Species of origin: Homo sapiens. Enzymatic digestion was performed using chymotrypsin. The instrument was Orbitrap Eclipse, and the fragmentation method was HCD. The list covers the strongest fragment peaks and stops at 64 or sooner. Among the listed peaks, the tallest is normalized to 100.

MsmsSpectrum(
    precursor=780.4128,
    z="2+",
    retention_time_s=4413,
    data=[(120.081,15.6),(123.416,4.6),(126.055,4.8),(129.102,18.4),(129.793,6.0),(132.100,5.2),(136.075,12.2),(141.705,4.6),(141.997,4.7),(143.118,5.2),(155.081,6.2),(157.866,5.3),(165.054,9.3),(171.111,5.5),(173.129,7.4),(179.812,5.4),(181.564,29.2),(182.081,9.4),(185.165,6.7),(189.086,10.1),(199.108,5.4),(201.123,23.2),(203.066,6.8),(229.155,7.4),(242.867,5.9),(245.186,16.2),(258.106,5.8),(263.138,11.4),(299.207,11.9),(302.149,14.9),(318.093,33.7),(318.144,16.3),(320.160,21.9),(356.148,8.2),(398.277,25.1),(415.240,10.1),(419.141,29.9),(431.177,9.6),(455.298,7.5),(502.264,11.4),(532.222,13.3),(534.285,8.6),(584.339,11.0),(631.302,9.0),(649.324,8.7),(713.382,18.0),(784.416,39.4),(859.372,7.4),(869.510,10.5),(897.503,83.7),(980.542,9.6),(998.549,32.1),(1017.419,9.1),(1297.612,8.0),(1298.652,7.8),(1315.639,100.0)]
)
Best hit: KAVVGEEALTSDDLL (0.99)
Elemental formula: C67H114N16O26 | Precursor mass error: +1.3 ppm | Matched intensity: 59% | Bonds covered: 10 of 14 | Observed mass: 1558.811 Da | Peptide ends: one end was not made by the enzyme | Residues the ladder does not order: K1-V3, S11-D13
Interpreted peaks: 1315.639 is b13, 897.503 is b9, 784.416 is b8, 318.093 is internal SDD, 998.549 is b10, 419.141 is internal TSDD, 398.277 is b4, 713.382 is b7, 245.186 is y2, 299.207 is b3, 584.339 is b6, 869.510 is a9, 189.086 is internal TS, 980.542 is b10-18, 431.177 is internal SDDL, 649.324 is b13-18^2+, 534.285 is b11-18^2+, 1297.612 is b13-18, 455.298 is b5, 203.066 is internal SD, 171.111 is internal AV, 143.118 is internal AV-28, 132.100 is y1